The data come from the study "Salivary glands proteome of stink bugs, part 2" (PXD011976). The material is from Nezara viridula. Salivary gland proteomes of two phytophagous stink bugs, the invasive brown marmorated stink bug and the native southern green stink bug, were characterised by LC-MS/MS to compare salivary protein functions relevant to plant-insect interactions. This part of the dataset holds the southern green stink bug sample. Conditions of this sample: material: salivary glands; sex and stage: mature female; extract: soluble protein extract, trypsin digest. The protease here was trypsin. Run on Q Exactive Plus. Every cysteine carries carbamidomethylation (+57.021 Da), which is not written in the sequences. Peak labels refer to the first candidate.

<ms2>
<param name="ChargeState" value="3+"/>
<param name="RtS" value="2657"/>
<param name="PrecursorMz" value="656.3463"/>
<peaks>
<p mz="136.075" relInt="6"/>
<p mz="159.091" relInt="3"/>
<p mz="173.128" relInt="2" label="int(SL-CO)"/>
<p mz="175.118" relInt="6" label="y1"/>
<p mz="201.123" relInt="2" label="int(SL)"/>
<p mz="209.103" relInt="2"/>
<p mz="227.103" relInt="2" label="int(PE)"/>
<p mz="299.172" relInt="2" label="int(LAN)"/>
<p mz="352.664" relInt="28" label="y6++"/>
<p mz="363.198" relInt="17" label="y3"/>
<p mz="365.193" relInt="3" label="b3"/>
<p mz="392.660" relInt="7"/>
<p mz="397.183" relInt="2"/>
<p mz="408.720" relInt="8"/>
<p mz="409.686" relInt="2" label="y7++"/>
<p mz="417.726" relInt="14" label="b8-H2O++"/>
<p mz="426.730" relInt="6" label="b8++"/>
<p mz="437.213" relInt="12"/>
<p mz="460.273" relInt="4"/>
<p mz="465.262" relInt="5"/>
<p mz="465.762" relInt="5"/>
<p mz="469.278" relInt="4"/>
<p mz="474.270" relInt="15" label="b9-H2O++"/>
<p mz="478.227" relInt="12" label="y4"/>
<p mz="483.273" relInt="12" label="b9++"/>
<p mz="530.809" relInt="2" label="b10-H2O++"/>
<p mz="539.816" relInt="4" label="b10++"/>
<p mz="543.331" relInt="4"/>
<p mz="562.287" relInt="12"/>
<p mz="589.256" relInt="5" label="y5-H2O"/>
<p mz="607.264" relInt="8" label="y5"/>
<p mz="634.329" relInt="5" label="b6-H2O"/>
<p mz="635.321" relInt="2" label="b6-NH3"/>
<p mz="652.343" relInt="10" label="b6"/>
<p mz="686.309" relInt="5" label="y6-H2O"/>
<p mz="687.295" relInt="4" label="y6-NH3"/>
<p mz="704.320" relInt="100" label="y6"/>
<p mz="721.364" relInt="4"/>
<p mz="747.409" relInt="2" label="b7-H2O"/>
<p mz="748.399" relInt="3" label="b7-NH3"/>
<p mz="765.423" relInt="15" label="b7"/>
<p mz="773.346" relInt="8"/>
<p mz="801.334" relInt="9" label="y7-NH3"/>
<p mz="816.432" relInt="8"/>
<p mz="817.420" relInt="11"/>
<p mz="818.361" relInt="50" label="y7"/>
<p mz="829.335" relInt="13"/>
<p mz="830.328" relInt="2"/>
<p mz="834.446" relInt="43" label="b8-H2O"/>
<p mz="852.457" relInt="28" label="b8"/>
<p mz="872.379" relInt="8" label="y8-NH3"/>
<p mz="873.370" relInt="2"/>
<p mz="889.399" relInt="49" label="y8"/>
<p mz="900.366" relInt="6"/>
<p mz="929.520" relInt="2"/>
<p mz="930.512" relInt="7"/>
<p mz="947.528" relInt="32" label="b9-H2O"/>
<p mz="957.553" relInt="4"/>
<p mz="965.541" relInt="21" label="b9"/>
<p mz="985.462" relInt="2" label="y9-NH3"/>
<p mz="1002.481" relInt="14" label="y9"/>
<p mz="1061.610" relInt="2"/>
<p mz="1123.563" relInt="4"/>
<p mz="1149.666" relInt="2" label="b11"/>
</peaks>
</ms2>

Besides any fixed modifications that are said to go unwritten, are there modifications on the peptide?
Nope.

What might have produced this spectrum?
1. QVHSSLLSLLANPEDSTR: high

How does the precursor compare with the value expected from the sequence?
Using the theoretical m/z of 656.3446, one obtains an error of +2.6 ppm.